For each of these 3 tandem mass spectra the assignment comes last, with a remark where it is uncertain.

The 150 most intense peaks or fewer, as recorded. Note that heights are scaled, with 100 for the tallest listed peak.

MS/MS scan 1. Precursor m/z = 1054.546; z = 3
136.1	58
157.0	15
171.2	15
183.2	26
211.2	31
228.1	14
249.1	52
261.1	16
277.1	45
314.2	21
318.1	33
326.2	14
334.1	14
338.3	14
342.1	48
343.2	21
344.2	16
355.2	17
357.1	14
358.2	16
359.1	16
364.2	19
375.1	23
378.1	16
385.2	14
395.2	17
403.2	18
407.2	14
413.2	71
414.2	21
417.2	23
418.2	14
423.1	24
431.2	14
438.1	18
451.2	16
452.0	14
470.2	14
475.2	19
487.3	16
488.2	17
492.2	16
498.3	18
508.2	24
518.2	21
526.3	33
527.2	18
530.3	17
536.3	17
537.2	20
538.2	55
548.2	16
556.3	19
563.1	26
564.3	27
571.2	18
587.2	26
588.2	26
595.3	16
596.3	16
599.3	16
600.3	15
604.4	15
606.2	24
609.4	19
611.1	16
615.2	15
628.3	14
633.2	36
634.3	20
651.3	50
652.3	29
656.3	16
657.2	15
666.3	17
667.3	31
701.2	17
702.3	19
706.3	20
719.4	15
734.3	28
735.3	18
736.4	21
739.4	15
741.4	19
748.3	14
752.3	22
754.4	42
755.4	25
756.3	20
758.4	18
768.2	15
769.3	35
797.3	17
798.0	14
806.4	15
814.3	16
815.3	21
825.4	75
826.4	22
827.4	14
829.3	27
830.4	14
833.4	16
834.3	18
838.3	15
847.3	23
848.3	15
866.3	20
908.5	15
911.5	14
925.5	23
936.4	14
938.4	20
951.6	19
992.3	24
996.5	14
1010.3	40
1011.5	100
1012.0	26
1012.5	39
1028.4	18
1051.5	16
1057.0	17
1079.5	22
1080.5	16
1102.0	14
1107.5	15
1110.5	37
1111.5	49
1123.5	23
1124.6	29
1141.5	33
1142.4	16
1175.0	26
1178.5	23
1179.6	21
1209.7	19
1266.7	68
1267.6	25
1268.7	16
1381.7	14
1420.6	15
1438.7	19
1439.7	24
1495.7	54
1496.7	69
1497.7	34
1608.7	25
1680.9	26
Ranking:
1. IYSGDDYLTLPLMAIGGN(deam)GVVSVASHLVGNK (confidence 0.30)
Interpreted peaks: y2 at 261.1, y3 at 318.1, y4 at 417.2, y5 at 530.3, y6 at 667.3, y7 at 754.4, y8 at 825.4, y8(2+) at 413.2, y10 at 1011.5, y11 at 1110.5, y12 at 1209.7, y13 at 1266.7, y14 at 1381.7, y15 at 1438.7, y16 at 1495.7, y16(2+) at 748.3, y17 at 1608.7, b2 at 277.1, b3 at 364.2, b4(2+) at 211.2, b5 at 536.3, b6 at 651.3, b7 at 814.3, b9 at 1028.4, b10 at 1141.5, y7-H2O at 736.4, b5-H2O at 518.2, b6-H2O at 633.2, b10-H2O at 1123.5, a2 at 249.1, a5 at 508.2, Imm-Y at 136.1, y7 iso1 at 755.4, y8 iso1 at 826.4, b10 iso1 at 1142.4, y13 iso1 at 1267.6

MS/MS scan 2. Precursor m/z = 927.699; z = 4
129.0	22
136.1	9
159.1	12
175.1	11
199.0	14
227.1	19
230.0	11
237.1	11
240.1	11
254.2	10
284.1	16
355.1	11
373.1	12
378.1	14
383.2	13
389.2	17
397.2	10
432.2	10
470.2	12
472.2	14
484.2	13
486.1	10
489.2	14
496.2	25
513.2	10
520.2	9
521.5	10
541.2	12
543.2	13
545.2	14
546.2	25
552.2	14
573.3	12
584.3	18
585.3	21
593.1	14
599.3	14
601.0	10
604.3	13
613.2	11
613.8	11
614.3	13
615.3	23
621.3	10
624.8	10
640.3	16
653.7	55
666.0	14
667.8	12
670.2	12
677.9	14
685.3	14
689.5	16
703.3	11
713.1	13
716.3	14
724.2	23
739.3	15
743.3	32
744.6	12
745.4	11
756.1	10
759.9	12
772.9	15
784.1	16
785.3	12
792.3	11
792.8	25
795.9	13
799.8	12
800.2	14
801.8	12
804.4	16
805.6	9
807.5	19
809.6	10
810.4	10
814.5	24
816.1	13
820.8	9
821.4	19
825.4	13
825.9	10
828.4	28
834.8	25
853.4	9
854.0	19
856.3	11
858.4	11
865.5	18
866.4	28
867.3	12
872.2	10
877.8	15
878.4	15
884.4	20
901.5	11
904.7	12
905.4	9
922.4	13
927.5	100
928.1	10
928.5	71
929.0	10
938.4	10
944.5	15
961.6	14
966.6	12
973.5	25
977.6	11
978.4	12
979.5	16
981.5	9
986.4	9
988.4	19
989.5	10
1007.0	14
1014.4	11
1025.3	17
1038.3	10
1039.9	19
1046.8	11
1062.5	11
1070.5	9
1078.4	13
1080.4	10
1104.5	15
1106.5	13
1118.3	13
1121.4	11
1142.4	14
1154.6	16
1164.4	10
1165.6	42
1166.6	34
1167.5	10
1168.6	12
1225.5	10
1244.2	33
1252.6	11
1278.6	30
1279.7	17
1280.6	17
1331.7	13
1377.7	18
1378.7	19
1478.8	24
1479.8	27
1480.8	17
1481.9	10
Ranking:
1. STDGKYDVITDGETYSGYDYVVISTGLHGEPVIR as its M+1 isotope (confidence 0.90)
Modifications: none
Calculated monoisotopic mass: 3705.7686 Da
Bond coverage: 16 of 33
Interpreted peaks: y1 at 175.1, y4 at 484.2, y5 at 613.2, y6 at 670.2, y7 at 807.5, y9 at 977.6, y10 at 1078.4, y11 at 1165.6, y12 at 1278.6, y13 at 1377.7, y18(2+) at 988.4, b5 at 489.2, b8 at 866.4, b9 at 979.5, b10 at 1080.4, b12 at 1252.6, Imm-Y at 136.1, b8 iso1 at 867.3, y11 iso1 at 1166.6, y12 iso1 at 1279.7, y13 iso1 at 1378.7

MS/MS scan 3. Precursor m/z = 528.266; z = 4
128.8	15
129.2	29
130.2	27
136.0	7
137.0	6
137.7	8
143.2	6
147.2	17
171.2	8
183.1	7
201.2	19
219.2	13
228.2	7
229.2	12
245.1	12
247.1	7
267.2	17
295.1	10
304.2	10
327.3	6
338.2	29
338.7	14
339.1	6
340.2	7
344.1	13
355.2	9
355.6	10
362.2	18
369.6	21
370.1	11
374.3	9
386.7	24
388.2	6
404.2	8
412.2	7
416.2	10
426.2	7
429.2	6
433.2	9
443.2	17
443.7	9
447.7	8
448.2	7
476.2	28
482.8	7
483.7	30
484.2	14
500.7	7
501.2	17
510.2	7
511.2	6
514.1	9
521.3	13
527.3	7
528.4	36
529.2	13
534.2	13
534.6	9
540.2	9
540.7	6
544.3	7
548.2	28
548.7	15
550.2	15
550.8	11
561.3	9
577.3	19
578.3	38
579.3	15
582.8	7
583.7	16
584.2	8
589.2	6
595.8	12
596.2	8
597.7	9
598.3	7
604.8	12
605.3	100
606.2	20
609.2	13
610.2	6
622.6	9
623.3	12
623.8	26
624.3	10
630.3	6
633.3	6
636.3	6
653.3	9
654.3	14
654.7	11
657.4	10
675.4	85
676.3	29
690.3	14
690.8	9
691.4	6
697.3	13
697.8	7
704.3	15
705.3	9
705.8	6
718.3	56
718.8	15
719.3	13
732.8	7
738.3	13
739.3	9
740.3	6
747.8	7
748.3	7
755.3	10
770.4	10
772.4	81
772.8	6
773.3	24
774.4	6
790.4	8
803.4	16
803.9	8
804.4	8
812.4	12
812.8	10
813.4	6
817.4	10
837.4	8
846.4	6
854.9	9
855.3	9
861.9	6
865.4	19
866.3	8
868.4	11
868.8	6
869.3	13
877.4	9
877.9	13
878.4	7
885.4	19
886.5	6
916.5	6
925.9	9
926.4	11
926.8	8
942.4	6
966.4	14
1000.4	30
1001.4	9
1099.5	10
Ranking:
1. GAVEDVELDEVLKPGFGGIK, carrying a calcium ion in place of two protons (+37.947 Da) at an undetermined site (confidence 0.90)
Interpreted peaks: y1 at 147.2, y4 at 374.3, y5 at 521.3, y6 at 578.3, y7 at 675.4, y8 at 803.4, y9 at 916.5, y12(2+) at 630.3, y16(2+) at 877.4, b3 at 228.2, b5 at 510.2, b6 at 609.2, b7 at 738.3, b9 at 966.4, b9(2+) at 483.7, b10(2+) at 548.2, b12(2+) at 654.3, b13(2+) at 718.3, b18(2+) at 925.9, y7-H2O at 657.4, b2 or y1-H2O at 129.2, y6 iso1 at 579.3, b6 iso1 at 610.2, y7 iso1 at 676.3

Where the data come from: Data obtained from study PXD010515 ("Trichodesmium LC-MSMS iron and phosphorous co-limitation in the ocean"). Sample species: Trichodesmium erythraeum IMS101. Sample conditions: strain: IMS101. Proteolytic enzyme: trypsin. The instrument used was Orbitrap Fusion. Low-resolution MS/MS; allow 0.5 m/z on fragment masses.